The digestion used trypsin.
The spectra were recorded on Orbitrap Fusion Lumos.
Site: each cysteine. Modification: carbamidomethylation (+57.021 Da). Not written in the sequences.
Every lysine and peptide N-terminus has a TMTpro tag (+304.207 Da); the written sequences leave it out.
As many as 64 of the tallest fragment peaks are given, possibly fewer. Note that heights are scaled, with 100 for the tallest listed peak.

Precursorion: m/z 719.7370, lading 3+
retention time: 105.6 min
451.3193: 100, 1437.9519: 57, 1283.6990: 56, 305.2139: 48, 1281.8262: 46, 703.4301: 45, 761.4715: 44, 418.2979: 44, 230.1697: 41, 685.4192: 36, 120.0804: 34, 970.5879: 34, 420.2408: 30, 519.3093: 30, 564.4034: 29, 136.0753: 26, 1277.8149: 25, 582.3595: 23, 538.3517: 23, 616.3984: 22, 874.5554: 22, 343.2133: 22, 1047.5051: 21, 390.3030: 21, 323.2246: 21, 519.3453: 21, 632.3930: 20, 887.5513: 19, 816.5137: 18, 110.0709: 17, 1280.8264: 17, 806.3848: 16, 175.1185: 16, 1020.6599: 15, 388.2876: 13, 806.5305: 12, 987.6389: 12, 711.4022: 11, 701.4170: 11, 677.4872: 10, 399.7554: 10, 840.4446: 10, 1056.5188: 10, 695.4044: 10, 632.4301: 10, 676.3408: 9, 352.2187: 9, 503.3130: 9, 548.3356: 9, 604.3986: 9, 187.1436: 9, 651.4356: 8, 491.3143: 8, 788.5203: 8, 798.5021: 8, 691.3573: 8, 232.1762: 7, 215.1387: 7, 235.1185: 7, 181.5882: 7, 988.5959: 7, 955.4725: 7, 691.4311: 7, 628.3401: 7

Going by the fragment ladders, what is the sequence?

Charge 3+ and m/z 719.7370 put the neutral mass of the precursor at 2156.189 Da.

From a start of water plus a proton (19.018), the y ions read from the C-terminal end:
y1 451.3193: +432.3015 = K(+304.21)
y2 582.3595: +131.0402 = M
y3 711.4022: +129.0427 = E
y4 840.4446: +129.0424 = E
y5 955.4725: +115.0279 = D
y6 1056.5188: +101.0463 = T
MH+ - last y ion: 1100.68 = a stretch that the mass alone does not identify

Beginning at a proton (1.007), read the b ions from the N-terminus:
b2 503.3130: +502.3057 = possibly P + T, after taking off the terminal +304.21
b3 616.3984: +113.0854 = L/I
b4 703.4301: +87.0317 = S
b5 816.5137: +113.0836 = L/I
b6 887.5513: +71.0376 = A
b7 988.5959: +101.0446 = T

From b 988.5959, y 1056.5188 and the neutral mass: 113.09 = L/I

Putting the steps together: [502.3057]LSLATLTDEEMK. This is not a full sequence. Read L as L or I.

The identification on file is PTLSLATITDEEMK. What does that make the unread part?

[TMTpro]-PT weighs 502.308, for the gap of 502.3057.
Whole peptide: calculated 2156.190 Da, measured 2156.189.

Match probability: 0.99
Ions assigned: 305.2139 [whole tag] | 451.3193 [y1] | 503.3130 [b2] | 582.3595 [y2] | 616.3984 [b3] | 685.4192 [b4-H2O] | 703.4301 [b4] | 711.4022 [y3] | 788.5203 [a5] | 798.5021 [b5-H2O] | 816.5137 [b5] | 840.4446 [y4] | 887.5513 [b6] | 955.4725 [y5] | 970.5879 [b7-H2O] | 988.5959 [b7] | 1056.5188 [y6]